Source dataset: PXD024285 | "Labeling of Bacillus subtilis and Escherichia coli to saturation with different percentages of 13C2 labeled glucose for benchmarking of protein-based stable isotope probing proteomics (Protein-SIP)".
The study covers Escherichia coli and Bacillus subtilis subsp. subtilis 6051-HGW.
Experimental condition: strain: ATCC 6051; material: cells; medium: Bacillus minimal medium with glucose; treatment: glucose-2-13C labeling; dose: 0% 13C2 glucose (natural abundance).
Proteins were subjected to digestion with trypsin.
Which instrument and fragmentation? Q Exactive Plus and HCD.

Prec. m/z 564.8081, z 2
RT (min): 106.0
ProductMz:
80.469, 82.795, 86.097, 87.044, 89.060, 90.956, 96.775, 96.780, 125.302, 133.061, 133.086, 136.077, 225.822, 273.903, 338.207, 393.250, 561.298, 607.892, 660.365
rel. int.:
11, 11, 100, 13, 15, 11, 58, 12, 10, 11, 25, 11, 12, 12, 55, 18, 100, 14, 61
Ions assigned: y5 at 561.298, y6 at 660.365, b3 at 338.207, immonium L/I at 86.097
Best match: [Gln->pyro-Glu]-QLLMVSGIER (90%)
Share of listed intensity explained: 56% | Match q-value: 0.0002 | Species: Bacillus subtilis | Precursor neutral mass: 1127.602 Da | Order not shown by the fragments: Q1-L3, S6-R10